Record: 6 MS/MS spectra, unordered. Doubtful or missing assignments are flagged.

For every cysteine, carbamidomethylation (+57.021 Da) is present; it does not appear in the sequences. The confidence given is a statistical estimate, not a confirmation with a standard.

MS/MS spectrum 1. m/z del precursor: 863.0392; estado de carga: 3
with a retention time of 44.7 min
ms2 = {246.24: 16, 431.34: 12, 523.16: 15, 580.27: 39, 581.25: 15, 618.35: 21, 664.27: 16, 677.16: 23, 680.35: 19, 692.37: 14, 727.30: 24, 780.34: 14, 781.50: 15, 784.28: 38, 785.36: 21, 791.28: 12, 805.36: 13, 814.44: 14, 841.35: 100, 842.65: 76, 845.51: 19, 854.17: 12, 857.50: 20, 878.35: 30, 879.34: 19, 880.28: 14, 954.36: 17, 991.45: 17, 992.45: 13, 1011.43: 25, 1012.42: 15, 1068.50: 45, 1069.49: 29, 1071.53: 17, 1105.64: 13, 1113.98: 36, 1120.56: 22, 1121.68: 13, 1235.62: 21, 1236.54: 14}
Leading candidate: CQCQNGALCNPITGACVCAAGFR via the M+2 peak (15%); or NGGTCAASP[Oxidation]SGMPTCRCPTGFTGPK via the M+2 peak (5%); or NGGTCAASPSGM[Oxidation]PTCRCPTGFTGPK via the M+2 peak (5%)
Annotation (best match): y7 at 780.34, y9 +AC at 1011.43, y10 +G at 1068.50, y6-17 at 664.27, b15-18(2+) at 814.44, a7 at 791.28, y9 iso1 at 1012.42, y10 iso1 at 1069.49

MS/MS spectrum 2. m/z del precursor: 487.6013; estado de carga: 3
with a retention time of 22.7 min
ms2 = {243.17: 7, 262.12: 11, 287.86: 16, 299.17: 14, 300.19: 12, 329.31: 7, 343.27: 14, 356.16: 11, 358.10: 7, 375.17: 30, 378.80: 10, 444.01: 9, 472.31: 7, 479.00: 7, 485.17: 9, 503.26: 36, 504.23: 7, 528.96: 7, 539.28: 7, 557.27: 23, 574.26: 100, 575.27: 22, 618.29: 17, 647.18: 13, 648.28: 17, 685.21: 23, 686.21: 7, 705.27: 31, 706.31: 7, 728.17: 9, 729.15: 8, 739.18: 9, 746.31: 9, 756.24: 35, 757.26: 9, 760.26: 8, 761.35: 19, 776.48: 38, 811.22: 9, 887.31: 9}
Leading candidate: IK[Methyl]ETAQAMAQLSR (55%); or IKE[Methyl]TAQAMAQLSR (15%)
The site of the modification is ambiguous.
Annotation (best match): y2 +SR at 262.12, y3 +L at 375.17, y4 +Q at 503.26, y5 +A at 574.26, y5(2+) at 287.86, y6 +M at 705.27, y7 +A at 776.48, b5 at 557.27, b6 +Q at 685.21, b6(2+) at 343.27, b7 +A at 756.24, b7(2+) at 378.80, b8 +M at 887.31, y3-17 at 358.10, y4-18 at 485.17, b5-18 at 539.28, y4 iso1 at 504.23, y5 iso1 at 575.27, b6 iso1 at 686.21, y6 iso1 at 706.31, b7 iso1 at 757.26

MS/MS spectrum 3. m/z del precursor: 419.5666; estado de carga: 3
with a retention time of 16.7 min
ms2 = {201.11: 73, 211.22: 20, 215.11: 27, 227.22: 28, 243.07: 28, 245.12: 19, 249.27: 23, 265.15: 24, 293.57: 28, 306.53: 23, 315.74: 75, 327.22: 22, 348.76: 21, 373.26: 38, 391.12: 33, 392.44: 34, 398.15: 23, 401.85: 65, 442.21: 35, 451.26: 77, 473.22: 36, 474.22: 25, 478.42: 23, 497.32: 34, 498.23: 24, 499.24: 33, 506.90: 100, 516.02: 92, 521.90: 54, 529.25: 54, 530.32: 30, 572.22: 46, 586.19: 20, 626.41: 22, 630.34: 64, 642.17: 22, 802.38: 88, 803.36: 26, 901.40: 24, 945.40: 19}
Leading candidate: IIEVGDTPK[Methyl]DR (70%); or IIEVGDTPKD[Methyl]R (15%)
The site of the modification is ambiguous.
Annotation (best match): y4 at 529.25, y4(2+) at 265.15, y5 +T at 630.34, y5(2+) at 315.74, y6(2+) +D at 373.26, y6(3+) at 249.27, y7 +G at 802.38, y7(2+) at 401.85, y8 +V at 901.40, y8(2+) at 451.26, y9(2+) +E at 516.02, y10(2+) +I at 572.22, b2 +II at 227.22, y7 iso1 at 803.36

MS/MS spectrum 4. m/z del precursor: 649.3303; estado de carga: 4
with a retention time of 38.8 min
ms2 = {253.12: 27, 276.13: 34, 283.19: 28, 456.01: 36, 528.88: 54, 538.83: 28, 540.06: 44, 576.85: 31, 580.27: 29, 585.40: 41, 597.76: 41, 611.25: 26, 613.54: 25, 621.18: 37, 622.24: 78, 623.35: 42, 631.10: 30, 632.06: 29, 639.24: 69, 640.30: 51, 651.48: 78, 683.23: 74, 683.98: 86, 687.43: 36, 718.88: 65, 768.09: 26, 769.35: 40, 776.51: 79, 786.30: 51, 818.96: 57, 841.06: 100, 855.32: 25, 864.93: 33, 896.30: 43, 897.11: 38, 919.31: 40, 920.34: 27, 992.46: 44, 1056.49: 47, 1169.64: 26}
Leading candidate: no peptide assigned

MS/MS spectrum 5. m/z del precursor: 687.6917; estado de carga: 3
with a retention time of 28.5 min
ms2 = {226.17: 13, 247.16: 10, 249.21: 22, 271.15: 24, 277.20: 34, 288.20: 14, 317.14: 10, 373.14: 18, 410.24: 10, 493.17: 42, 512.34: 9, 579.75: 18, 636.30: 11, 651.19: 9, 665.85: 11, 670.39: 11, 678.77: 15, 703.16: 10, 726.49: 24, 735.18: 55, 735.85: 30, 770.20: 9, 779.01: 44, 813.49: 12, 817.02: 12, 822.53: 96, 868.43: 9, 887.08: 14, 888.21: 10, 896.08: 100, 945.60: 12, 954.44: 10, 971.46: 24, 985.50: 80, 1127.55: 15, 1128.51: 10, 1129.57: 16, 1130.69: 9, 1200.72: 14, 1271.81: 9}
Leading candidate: GNVFSSPTAAGTPNK[Methyl]ETAGLK (70%); or GNVFSSPTAAGTPNKE[Methyl]TAGLK (15%)
The site of the modification is ambiguous.
Species: Homo sapiens
Annotation (best match): y3 +GLK at 317.14, y9 at 971.46, y11 +GT at 1129.57, y12 +A at 1200.72, y13 +A at 1271.81, y13(2+) at 636.30, y15(2+) +PT at 735.18, y16(2+) +S at 779.01, y17(2+) +S at 822.53, y18(2+) +F at 896.08, y19(2+) +V at 945.60, b3 +GNV at 271.15, b14(2+) at 651.19, y9-17 at 954.44, y15-18(2+) at 726.49, y17-18(2+) at 813.49, y18-18(2+) at 887.08, y11 iso1 at 1130.69

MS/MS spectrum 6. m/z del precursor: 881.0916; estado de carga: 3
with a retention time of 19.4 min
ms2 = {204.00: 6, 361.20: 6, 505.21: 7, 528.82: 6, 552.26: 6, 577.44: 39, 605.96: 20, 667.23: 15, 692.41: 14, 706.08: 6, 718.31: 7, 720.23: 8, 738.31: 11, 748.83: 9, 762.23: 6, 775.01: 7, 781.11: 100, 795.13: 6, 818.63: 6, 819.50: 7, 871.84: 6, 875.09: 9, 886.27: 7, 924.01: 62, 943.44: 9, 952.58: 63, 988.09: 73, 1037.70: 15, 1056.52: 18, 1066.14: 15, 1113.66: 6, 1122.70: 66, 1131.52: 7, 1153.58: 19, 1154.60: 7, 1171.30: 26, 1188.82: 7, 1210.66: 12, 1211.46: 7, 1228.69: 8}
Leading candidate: GEGGPP[Oxidation]GVAGPP[Oxidation]GGSGPAGPP[Oxidation]GP[Oxidation]QGVKGER (35%)
Annotation: y3 +GER at 361.20, y9 at 943.44, y10 +P[Oxidation] at 1056.52, y10(2+) at 528.82, y11 +P at 1153.58, y11(2+) at 577.44, y12 +G at 1210.66, y12(2+) at 605.96, y15(2+) +GPA at 718.31, y20(2+) at 924.01, y21(2+) +G at 952.58, y22(2+) +A at 988.09, y23(2+) +V at 1037.70, y23(3+) at 692.41, y24(2+) +G at 1066.14, y25(2+) +P[Oxidation] at 1122.70, y25(3+) at 748.83, y26(2+) +P at 1171.30, y26(3+) at 781.11, b8 at 667.23, b9 +A at 738.31, y25-18(2+) at 1113.66, b9-18 at 720.23, parent-18(3+) at 875.09, y11 iso1 at 1154.60, y12 iso1 at 1211.46

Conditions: Species: Homo sapiens. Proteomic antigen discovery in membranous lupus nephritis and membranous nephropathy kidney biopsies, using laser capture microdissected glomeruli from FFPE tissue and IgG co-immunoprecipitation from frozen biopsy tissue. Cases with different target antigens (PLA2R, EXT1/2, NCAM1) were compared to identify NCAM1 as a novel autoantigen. Digestion protease: trypsin. Instrument used: Orbitrap Fusion Lumos. Fragment tolerance: 0.5 m/z.